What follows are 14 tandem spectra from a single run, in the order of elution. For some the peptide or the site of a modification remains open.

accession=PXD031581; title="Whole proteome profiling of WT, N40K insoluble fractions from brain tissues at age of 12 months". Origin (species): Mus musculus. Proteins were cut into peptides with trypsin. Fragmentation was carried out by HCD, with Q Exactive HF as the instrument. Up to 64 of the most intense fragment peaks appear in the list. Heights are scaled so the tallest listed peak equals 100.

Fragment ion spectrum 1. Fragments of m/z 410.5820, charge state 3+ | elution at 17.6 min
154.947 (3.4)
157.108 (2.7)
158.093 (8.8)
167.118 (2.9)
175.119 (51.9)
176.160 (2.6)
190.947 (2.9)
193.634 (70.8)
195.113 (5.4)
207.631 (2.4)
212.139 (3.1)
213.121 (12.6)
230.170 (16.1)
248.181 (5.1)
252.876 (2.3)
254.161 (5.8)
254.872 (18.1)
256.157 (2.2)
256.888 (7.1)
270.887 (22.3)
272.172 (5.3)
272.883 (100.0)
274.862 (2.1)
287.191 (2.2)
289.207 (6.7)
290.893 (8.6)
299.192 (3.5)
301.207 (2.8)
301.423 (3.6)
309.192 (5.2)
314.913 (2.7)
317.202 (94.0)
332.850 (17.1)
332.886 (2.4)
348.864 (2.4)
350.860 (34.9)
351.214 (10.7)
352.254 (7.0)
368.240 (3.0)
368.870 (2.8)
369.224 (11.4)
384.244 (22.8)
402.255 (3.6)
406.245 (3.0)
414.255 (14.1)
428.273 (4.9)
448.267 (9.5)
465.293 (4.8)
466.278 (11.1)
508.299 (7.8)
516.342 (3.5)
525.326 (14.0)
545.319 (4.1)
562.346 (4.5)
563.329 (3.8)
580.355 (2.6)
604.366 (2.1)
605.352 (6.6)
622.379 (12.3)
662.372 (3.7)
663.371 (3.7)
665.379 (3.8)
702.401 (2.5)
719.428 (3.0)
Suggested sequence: (tmt)-SPPPPPPRR
Chance of being right: 0.99
Close rivals: none close
Interpreted peaks:
  157.108 y1-18
  158.093 y1-17
  175.119 y1
  230.170 tag ion
  289.207 a1
  317.202 b1
  351.214 internal PPR
  414.255 b2
  428.273 y3
  448.267 internal PPPR
  508.299 y4-17
  525.326 y4
  545.319 internal PPPPR
  605.352 y5-17
  622.379 y5
  702.401 y6-17
  719.428 y6

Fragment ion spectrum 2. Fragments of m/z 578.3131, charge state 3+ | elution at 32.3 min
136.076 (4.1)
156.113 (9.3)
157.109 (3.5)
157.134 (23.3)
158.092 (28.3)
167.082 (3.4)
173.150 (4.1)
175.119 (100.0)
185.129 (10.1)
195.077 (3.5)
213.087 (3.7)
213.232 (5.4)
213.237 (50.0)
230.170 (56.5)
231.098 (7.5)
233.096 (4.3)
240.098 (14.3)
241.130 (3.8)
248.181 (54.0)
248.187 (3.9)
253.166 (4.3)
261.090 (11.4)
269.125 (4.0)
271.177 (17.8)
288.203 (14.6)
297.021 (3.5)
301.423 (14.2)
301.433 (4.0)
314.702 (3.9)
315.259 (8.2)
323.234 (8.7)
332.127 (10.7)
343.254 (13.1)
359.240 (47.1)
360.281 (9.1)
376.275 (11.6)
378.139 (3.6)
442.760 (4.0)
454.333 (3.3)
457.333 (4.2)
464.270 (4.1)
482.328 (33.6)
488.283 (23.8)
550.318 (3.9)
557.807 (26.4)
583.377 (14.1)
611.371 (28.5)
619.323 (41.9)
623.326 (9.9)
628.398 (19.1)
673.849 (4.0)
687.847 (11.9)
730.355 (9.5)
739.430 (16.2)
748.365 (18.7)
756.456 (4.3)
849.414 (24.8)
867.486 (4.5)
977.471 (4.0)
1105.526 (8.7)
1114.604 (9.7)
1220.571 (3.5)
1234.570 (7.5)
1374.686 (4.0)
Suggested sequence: (tmt)-LREQQTEMEAIR
Chance of being right: 0.99
Close rivals: none close
Interpreted peaks:
  157.109 y1-18
  157.134 internal AI-28
  158.092 y1-17
  175.119 y1
  185.129 internal AI
  213.087 internal TE-18
  230.170 tag ion
  231.098 internal TE
  233.096 internal EM-28
  261.090 internal EM
  271.177 y2-17
  288.203 y2
  314.702 b3(2+)
  315.259 a1
  332.127 internal MEA
  343.254 b1
  359.240 y3
  442.760 b5(2+)
  482.328 b2-17
  488.283 y4
  557.807 b7(2+)
  611.371 b3-17
  619.323 y5
  623.326 b8(2+)
  628.398 b3
  687.847 b9(2+)
  730.355 y6-18
  739.430 b4-17
  748.365 y6
  756.456 b4
  849.414 y7
  867.486 b5-17
  977.471 y8
  1105.526 y9
  1114.604 b7
  1234.570 y10
  1374.686 b9

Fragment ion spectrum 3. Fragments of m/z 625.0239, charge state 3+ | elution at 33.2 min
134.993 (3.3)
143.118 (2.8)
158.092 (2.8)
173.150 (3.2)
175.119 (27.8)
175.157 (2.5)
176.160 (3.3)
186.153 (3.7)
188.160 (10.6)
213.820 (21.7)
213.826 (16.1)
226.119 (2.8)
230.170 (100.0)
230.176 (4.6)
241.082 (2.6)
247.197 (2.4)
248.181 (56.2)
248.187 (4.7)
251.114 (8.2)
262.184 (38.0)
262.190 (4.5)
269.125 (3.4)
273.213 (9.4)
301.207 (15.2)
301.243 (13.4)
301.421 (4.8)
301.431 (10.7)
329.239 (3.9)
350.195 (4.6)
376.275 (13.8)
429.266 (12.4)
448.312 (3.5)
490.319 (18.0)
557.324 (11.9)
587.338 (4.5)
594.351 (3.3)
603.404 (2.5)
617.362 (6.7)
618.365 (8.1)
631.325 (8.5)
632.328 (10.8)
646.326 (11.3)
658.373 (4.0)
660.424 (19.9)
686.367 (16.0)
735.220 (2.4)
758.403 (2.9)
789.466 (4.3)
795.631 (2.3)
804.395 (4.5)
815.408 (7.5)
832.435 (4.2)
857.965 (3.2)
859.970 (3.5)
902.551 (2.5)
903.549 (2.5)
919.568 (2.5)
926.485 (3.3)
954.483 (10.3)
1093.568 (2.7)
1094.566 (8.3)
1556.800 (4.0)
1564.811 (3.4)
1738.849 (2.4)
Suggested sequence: (tmt)-AQQEERLEGINK(tmt)
Chance of being right: 0.99
Close rivals: none close
Interpreted peaks:
  230.170 tag ion
  273.213 a1
  301.207 b1
  376.275 y1
  429.266 b2
  490.319 y2
  557.324 b3
  594.351 y8(2+)
  603.404 y3
  658.373 a4
  660.424 y4
  686.367 b4
  789.466 y5
  815.408 b5
  902.551 y6
  903.549 y6 isotope
  954.483 b6-17

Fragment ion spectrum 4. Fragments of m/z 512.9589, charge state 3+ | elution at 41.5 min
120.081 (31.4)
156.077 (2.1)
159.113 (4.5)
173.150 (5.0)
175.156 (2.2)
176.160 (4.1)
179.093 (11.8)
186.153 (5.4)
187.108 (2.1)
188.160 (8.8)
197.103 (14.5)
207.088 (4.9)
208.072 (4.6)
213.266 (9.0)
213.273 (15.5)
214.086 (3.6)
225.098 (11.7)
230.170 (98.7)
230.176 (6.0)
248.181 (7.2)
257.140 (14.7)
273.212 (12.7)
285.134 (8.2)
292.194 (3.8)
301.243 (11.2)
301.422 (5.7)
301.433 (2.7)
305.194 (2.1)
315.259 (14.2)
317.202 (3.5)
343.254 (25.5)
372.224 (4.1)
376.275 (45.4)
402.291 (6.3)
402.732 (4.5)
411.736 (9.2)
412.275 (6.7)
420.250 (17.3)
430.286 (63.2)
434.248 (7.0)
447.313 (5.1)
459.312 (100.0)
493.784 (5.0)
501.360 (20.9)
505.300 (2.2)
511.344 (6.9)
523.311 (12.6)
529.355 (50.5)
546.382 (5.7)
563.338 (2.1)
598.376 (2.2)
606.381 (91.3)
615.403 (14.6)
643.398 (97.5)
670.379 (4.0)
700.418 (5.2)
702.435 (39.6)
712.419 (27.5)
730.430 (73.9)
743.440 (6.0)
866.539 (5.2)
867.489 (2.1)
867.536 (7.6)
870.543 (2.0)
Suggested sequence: (tmt)-LSVNSHFM(ox)K(tmt)
Chance of being right: 0.99
Close rivals: none close
Interpreted peaks:
  120.081 Imm-F
  159.113 internal SV-28
  187.108 internal SV
  197.103 internal SH-28
  207.088 internal SH-18
  225.098 internal SH
  230.170 tag ion
  257.140 internal HF-28
  285.134 internal HF
  315.259 a1
  343.254 b1
  376.275 y1
  402.291 a2
  412.275 b2-18
  430.286 b2
  434.248 b6(2+)
  459.312 y2-64
  501.360 a3
  505.300 y2-18
  511.344 b3-18
  523.311 y2
  529.355 b3
  606.381 y3-64
  615.403 a4
  643.398 b4
  670.379 y3
  702.435 a5
  712.419 b5-18
  730.430 b5
  743.440 y4-64
  867.489 b6

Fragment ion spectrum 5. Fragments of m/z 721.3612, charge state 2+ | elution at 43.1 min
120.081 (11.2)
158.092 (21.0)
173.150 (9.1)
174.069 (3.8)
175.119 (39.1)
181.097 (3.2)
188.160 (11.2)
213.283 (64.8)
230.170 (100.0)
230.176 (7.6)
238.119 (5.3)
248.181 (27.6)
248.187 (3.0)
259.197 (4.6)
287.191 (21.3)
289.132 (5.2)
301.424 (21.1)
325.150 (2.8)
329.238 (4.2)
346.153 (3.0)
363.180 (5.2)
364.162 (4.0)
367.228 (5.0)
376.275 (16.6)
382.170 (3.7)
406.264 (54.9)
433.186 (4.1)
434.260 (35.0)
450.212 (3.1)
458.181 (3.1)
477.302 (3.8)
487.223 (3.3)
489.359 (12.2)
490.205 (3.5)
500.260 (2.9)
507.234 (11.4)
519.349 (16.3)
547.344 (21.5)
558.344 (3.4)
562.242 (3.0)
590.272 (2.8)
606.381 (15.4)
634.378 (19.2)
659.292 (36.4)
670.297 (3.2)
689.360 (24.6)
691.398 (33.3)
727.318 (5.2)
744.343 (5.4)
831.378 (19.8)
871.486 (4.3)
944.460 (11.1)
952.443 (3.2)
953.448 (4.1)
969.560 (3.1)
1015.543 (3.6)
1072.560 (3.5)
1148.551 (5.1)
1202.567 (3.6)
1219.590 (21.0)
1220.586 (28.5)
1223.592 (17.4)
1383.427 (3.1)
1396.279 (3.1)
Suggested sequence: (tmt)-GFLSGPM(ox)GSGMR
Chance of being right: 0.99
Close rivals: none close
Interpreted peaks:
  120.081 Imm-F
  158.092 y1-17
  175.119 y1
  230.170 tag ion
  259.197 a1
  287.191 b1
  289.132 y2-17
  346.153 y3-17
  363.180 y3
  406.264 a2
  433.186 y4-17
  434.260 b2
  450.212 y4
  490.205 y5-17
  507.234 y5
  519.349 a3
  547.344 b3
  590.272 y6-64
  606.381 a4
  634.378 b4
  689.360 p-64(2+)
  691.398 b5
  744.343 y8-64
  831.378 y9-64
  871.486 b7-64
  944.460 y10-64
  1015.543 b9-64
  1072.560 b10-64

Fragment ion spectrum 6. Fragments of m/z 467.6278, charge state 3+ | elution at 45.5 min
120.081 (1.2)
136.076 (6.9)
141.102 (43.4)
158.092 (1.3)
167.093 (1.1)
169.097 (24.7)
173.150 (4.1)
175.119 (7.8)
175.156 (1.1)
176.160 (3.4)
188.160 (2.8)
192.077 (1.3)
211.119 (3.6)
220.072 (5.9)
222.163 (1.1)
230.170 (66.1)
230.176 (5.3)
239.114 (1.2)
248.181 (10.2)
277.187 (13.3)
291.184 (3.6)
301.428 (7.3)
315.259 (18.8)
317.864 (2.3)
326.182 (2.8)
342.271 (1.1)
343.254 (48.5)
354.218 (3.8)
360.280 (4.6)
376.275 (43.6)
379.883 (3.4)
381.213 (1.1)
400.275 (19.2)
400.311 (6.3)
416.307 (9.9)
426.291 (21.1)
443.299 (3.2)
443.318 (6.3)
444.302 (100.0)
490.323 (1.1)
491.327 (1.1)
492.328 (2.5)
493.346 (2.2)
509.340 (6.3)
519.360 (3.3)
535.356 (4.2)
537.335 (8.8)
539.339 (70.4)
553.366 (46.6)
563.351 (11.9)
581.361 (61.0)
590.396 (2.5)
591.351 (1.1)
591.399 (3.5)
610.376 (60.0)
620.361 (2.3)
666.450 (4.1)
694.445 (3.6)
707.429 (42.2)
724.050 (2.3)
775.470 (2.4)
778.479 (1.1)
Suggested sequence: (tmt)-LTHIPAYK(tmt)
Chance of being right: 0.99
Close rivals: none close
Interpreted peaks:
  136.076 Imm-Y
  141.102 internal PA-28
  169.097 internal PA
  211.119 internal TH-28
  230.170 tag ion
  239.114 internal TH
  291.184 b3(2+)
  315.259 a1
  343.254 b1
  354.218 y4(2+)
  376.275 y1
  416.307 a2
  426.291 b2-18
  444.302 b2
  539.339 y2
  553.366 a3
  563.351 b3-18
  581.361 b3
  610.376 y3
  666.450 a4
  694.445 b4
  707.429 y4

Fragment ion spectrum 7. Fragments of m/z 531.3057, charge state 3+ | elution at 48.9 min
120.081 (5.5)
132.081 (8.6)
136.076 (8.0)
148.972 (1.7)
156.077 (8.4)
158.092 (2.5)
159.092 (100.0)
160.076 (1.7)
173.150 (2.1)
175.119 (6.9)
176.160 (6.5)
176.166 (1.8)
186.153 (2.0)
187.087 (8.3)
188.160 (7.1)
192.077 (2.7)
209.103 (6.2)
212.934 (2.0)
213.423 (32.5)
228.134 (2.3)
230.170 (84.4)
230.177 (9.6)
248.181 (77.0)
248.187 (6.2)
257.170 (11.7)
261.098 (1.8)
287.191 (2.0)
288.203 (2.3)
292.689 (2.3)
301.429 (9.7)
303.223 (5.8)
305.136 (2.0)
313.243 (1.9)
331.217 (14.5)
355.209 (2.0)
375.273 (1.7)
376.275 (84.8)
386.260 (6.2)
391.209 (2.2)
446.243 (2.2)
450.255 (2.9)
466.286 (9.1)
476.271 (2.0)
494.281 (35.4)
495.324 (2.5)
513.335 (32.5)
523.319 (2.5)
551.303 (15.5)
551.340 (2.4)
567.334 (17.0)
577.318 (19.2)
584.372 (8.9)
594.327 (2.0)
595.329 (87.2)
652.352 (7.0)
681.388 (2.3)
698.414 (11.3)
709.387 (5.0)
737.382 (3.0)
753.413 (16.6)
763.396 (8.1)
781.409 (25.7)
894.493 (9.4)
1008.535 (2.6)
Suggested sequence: (tmt)-TYTWLNAHK(tmt)
Chance of being right: 0.99
Close rivals: none close
Interpreted peaks:
  136.076 Imm-Y
  159.092 Imm-W
  209.103 internal AH
  228.134 internal LN
  230.170 tag ion
  257.170 y2(2+)
  292.689 y3(2+)
  303.223 a1
  331.217 b1
  376.275 y1
  466.286 a2
  476.271 b2-18
  494.281 b2
  495.324 y2-18
  513.335 y2
  567.334 a3
  577.318 b3-18
  584.372 y3
  595.329 b3
  681.388 y4-17
  698.414 y4
  753.413 a4
  763.396 b4-18
  781.409 b4
  894.493 b5
  1008.535 b6

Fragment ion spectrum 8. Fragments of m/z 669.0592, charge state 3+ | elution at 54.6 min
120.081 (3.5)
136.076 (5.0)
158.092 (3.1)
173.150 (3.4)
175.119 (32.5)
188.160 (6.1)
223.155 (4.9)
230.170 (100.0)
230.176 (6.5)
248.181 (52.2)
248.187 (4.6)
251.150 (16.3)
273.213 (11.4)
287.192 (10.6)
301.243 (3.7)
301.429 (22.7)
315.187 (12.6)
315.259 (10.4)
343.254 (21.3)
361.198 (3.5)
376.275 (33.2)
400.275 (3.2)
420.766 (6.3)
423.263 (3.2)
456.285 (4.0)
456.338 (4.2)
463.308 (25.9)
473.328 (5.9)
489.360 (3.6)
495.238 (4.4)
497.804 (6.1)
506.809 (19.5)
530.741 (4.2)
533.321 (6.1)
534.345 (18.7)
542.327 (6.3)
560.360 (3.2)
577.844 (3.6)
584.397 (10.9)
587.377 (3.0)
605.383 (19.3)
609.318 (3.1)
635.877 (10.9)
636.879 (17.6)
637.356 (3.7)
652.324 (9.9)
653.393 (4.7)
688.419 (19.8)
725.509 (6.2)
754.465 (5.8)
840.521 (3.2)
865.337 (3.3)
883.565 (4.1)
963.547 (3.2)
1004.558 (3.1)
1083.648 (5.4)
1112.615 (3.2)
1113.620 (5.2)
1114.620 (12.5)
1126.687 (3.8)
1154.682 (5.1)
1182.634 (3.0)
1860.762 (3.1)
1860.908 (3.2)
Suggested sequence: (tmt)-RGLNVAATAAVM(ox)AASK(tmt)
Chance of being right: 0.99
Close rivals: none close
Interpreted peaks:
  223.155 y2-18(2+)
  230.170 tag ion
  376.275 y1
  420.766 b6(2+)
  456.285 b7(2+)
  463.308 y2
  497.804 b8-18(2+)
  506.809 b8(2+)
  533.321 b9-18(2+)
  534.345 y3
  542.327 b9(2+)
  577.844 b10(2+)
  587.377 y4-18
  605.383 y4
  653.393 b4-17
  688.419 y5-64
  840.521 b6
  1083.648 b9
  1126.687 a10
  1154.682 b10

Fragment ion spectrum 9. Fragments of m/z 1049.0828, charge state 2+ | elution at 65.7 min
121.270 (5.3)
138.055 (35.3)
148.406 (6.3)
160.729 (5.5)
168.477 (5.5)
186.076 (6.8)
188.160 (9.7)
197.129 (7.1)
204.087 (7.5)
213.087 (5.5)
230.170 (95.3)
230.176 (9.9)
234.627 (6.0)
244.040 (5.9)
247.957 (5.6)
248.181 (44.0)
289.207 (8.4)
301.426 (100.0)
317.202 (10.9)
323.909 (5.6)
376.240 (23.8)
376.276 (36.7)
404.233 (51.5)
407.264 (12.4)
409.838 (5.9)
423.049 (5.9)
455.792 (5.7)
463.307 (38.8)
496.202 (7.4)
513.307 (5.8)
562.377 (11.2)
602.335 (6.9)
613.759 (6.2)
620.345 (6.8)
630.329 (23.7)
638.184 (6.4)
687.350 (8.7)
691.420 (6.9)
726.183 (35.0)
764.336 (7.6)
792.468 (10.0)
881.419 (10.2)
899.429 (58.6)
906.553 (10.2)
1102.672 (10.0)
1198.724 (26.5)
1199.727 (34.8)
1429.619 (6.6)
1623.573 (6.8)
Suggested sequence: (tmt)-SSPEGPDPPVLTEVSK(tmt)
Chance of being right: 0.99
Close rivals: none close
Interpreted peaks:
  230.170 tag ion
  289.207 a1
  317.202 b1
  376.240 a2
  376.276 y1
  404.233 b2
  407.264 internal PPVL
  463.307 y2
  496.202 internal PEGPD
  562.377 y3
  602.335 a4
  630.329 b4
  687.350 b5
  691.420 y4
  792.468 y5
  881.419 b7-18
  899.429 b7
  1198.724 y9
  1199.727 y9 isotope

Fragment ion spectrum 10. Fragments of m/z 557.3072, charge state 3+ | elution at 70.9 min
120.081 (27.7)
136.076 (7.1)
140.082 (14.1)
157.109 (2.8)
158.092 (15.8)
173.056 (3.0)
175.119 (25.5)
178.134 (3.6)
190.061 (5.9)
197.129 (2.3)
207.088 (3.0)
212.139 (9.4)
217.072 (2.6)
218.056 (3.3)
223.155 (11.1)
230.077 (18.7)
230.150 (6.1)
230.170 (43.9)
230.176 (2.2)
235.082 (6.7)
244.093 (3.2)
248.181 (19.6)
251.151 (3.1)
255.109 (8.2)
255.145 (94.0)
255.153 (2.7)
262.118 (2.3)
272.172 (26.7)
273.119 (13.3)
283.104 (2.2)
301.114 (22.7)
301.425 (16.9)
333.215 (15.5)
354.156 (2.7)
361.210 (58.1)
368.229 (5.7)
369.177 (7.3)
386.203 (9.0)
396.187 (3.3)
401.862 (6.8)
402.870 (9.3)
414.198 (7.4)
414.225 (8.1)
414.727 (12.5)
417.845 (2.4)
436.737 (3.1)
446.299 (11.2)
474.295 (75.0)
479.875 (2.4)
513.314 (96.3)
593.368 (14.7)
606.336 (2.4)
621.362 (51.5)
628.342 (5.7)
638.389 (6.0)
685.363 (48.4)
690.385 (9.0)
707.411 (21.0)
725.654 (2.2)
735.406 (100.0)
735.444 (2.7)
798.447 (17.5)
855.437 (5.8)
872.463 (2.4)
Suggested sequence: (tmt)-MLFNHIGDGALPR
Chance of being right: 0.99
Close rivals: none close
Interpreted peaks:
  120.081 Imm-F
  157.109 y1-18
  158.092 y1-17
  173.056 internal GD
  175.119 y1
  223.155 internal HI-28
  230.077 internal GDG
  230.170 tag ion
  244.093 internal DGA
  251.151 internal HI
  255.145 y2-17
  262.118 internal FN
  272.172 y2
  301.114 internal GDGA
  333.215 a1
  361.210 b1
  368.229 y3-17
  436.737 b5(2+)
  446.299 a2
  474.295 b2
  513.314 y5
  593.368 a3
  621.362 b3
  628.342 y6
  685.363 y7
  707.411 a4
  735.406 b4
  798.447 y8
  855.437 b5-17
  872.463 b5

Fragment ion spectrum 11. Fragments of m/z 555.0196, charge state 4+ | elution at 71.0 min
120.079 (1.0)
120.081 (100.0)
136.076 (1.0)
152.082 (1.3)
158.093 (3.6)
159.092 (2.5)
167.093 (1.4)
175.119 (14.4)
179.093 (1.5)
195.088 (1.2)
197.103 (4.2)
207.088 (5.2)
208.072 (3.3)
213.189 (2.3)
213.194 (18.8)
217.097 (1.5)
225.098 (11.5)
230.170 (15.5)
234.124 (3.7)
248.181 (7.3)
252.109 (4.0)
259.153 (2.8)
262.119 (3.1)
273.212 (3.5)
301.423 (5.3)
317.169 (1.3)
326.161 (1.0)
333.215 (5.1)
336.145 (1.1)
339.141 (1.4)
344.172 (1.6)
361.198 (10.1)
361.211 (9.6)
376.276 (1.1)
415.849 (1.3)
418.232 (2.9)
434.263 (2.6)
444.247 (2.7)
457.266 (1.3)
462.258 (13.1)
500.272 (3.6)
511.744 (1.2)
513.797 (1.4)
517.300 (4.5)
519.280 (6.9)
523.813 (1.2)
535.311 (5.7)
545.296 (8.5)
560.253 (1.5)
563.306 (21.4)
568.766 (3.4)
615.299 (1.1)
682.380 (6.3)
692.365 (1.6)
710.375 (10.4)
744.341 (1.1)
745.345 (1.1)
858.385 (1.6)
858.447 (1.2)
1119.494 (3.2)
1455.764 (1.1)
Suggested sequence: (tmt)-MTTFFSHNFNEDRWR
Chance of being right: 0.99
Close rivals: none close
Interpreted peaks:
  120.081 Imm-F
  158.093 y1-17
  159.092 Imm-W
  175.119 y1
  197.103 internal SH-28
  207.088 internal SH-18
  225.098 internal SH
  230.170 tag ion
  234.124 internal NF-28
  252.109 internal HN
  259.153 y3(2+)
  262.119 internal NF
  333.215 a1
  339.141 internal SHN
  344.172 y2-17
  361.198 y2
  361.211 b1
  434.263 a2
  444.247 b2-18
  462.258 b2
  500.272 y3-17
  511.744 y7(2+)
  517.300 y3
  535.311 a3
  545.296 b3-18
  560.253 y8-17(2+)
  563.306 b3
  568.766 y8(2+)
  615.299 y4-17
  682.380 a4
  692.365 b4-18
  710.375 b4
  744.341 y5-17
  745.345 y11-18(2+)
  858.385 y6-17
  1119.494 y8-17

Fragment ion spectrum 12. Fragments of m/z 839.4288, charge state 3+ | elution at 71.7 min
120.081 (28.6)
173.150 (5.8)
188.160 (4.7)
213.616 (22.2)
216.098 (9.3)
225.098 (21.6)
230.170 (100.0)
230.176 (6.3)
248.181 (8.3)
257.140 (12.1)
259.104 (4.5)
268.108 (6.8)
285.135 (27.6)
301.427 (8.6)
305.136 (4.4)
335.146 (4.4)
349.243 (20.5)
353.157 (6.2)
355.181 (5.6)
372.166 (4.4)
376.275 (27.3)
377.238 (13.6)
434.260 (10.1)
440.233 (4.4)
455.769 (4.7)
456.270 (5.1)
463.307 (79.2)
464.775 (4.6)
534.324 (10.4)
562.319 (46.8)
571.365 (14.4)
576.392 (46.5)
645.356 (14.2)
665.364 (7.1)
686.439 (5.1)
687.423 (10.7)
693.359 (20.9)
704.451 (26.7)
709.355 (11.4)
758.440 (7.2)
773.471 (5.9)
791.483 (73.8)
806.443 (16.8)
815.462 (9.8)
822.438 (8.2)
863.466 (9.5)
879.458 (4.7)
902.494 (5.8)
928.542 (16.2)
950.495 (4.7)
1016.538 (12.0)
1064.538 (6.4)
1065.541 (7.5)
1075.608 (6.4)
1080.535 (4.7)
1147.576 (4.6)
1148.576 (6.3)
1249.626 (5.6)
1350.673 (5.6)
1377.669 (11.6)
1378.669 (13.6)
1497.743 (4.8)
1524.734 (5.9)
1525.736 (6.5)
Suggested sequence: (tmt)-FGQMLGSNM(ox)TEFHSQISK(tmt)
Chance of being right: 0.80
Close rivals: (tmt)-FGQM(ox)LGSNMTEFHSQISK(tmt) 0.20
Interpreted peaks (first sequence):
  120.081 Imm-F
  216.098 internal SQ
  225.098 internal HS
  230.170 tag ion
  257.140 internal FH-28
  259.104 internal GSN
  285.135 internal FH
  335.146 internal HSQ-18
  349.243 a1
  353.157 internal HSQ
  372.166 internal FHS
  376.275 y1
  377.238 b1
  434.260 b2
  455.769 y6-18(2+)
  456.270 y6-18(2+) isotope
  463.307 y2
  464.775 y6(2+)
  534.324 a3
  562.319 b3
  576.392 y3
  665.364 a4
  686.439 y4-18
  687.423 y4-17
  693.359 b4
  704.451 y4
  773.471 y5-18
  791.483 y5
  806.443 b5
  863.466 b6
  928.542 y6
  950.495 b7
  1064.538 b8
  1065.541 b8 isotope
  1075.608 y7
  1147.576 b9-64
  1148.576 b9-64 isotope
  1377.669 b11-64
  1378.669 b11-64 isotope
  1524.734 b12-64
  1525.736 b12-64 isotope

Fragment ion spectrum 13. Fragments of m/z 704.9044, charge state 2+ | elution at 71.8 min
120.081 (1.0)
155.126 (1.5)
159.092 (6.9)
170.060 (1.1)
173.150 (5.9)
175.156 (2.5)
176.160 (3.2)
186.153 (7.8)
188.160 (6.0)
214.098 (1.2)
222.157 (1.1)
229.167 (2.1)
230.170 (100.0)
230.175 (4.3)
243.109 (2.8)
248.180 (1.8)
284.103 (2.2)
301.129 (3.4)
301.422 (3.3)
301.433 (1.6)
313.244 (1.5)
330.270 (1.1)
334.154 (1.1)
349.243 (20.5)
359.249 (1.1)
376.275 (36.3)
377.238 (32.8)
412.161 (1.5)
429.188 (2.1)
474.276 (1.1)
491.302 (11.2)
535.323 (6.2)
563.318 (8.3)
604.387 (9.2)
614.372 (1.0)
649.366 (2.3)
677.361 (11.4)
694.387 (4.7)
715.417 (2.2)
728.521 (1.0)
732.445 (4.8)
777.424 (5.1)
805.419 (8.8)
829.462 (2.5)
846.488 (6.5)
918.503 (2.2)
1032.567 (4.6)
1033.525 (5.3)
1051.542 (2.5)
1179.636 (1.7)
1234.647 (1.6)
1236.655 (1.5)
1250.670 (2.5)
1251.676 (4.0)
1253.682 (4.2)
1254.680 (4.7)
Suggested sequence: (tmt)-FWNQLDK(tmt)
Chance of being right: 0.99
Close rivals: none close
Interpreted peaks:
  120.081 Imm-F
  159.092 Imm-W
  230.170 tag ion
  243.109 internal NQ
  301.129 internal WN
  349.243 a1
  359.249 y1-17
  376.275 y1
  377.238 b1
  429.188 internal WNQ
  474.276 y2-17
  491.302 y2
  535.323 a2
  563.318 b2
  604.387 y3
  649.366 a3
  677.361 b3
  715.417 y4-17
  732.445 y4
  777.424 a4
  805.419 b4
  829.462 y5-17
  846.488 y5
  918.503 b5
  1032.567 y6
  1033.525 b6

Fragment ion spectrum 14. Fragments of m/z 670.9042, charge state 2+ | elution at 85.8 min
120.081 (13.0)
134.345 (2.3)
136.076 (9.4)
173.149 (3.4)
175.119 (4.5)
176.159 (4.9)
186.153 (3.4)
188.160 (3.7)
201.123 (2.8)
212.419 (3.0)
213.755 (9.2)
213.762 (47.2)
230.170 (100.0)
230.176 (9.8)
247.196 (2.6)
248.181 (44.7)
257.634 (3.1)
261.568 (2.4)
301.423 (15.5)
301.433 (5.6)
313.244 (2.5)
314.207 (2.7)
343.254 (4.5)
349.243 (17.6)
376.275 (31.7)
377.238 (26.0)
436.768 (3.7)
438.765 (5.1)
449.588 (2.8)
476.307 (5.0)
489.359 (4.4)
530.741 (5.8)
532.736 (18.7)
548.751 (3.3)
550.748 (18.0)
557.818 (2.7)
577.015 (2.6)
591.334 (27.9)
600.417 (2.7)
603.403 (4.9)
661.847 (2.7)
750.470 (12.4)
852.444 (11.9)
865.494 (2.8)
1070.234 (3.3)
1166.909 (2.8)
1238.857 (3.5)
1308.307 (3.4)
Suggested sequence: (tmt)-FVDFNIK(tmt)
Chance of being right: 0.99
Close rivals: none close
Interpreted peaks:
  120.081 Imm-F
  230.170 tag ion
  349.243 a1
  376.275 y1
  377.238 b1
  476.307 b2
  489.359 y2
  591.334 b3
  603.403 y3
  750.470 y4
  852.444 b5
  865.494 y5